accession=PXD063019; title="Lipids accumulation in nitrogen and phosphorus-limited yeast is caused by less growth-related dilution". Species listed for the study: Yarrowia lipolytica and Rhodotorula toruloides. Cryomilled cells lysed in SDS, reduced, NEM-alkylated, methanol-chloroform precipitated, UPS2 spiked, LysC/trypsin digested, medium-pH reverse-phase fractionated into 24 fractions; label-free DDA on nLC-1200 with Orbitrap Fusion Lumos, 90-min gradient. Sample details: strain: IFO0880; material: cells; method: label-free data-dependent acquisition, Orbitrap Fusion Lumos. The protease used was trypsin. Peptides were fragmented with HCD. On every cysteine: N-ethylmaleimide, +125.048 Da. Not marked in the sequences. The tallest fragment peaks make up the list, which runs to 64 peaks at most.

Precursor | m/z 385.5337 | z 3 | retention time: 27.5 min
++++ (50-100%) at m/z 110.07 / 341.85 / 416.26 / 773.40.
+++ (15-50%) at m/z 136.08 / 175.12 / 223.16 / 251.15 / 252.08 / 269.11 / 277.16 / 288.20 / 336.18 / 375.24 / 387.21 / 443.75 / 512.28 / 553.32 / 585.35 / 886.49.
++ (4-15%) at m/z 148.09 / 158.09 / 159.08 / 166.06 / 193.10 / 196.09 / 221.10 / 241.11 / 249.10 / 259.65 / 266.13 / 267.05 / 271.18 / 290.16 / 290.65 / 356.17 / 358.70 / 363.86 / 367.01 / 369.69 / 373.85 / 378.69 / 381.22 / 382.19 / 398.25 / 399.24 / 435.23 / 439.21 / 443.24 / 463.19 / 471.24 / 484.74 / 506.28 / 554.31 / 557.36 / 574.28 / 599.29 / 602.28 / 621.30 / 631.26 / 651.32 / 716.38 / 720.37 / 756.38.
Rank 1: MHLGYHQLR - very strong
Mods: none | Elemental formula: C51H79N17O12S | Theoretical neutral mass: 1153.5815 Da | Error: -1.9 ppm | Matched intensity: 74% | Bonds covered: 8 of 8 | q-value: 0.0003
Labelled peaks:
110.07 → imm. H
341.85 → y8(3+)
773.40 → y6
416.26 → y3
269.11 → b2
277.16 → y4(2+)
443.75 → y7(2+)
387.21 → y6(2+)
175.12 → y1
553.32 → y4
288.20 → y2
223.16 → internal-HL-28
512.28 → y8(2+)
136.08 → imm. Y
886.49 → y7
251.15 → internal-HL
358.70 → y5(2+)
471.24 → internal-HLGY
716.38 → y5
241.11 → a2
399.24 → y3-17
158.09 → y1-17
398.25 → y3-18
382.19 → b3
756.38 → y6-17
435.23 → y7-17(2+)
378.69 → y6-17(2+)
602.28 → b5
574.28 → a5
439.21 → b4
271.18 → y2-17
266.13 → internal-HQ